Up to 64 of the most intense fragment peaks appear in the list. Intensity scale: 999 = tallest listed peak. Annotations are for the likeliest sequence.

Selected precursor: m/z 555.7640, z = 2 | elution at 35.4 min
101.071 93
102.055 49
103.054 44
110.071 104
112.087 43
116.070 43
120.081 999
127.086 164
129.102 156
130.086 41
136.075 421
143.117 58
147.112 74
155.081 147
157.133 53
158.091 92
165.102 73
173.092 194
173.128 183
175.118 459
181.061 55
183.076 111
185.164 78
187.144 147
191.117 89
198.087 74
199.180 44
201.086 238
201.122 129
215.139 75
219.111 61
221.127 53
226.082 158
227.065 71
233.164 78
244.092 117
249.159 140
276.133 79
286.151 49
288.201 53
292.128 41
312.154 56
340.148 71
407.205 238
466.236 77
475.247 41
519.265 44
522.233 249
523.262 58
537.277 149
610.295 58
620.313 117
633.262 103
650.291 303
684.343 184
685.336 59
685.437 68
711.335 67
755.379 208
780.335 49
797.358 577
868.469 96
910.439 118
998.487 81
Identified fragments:
120.081	imm F
797.358	y6
175.118	y1
650.291	y5
522.233	y4
407.205	y3
201.086	b2
173.092	a2
910.439	y7
183.076	b2-H2O
633.262	y5-NH3
101.071	imm Q
158.091	y1-NH3
276.133	FQ internal
102.055	a1
780.335	y6-NH3
112.087	imm R-NH3
Potential peptides: {"EAIFQDTMR": "confident"}
Intensity explained: 47%; Bonds covered: 6 of 8; From protein: Pulmonary surfactant-associated protein B (SFTPB, P07988); Residues: 85-93; Taxon: Homo sapiens; Neutral mass: 1109.513 Da; Residues whose order the peaks leave open: E1-A2, T7-M8
Probable co-eluting peptide: QDIAFAYQR/2 at m/z 556.28, with b2 244.092, y3 466.236, y4 537.277, y5 684.343, y6 755.379, y7 868.469

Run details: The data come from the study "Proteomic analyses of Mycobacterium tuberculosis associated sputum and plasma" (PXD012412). Species listed for the study: Mycobacterium tuberculosis and Homo sapiens. Conditions of this sample: extract: FASP tryptic digest. Digestion enzyme: trypsin. Instrument: Q Exactive; fragmentation: HCD.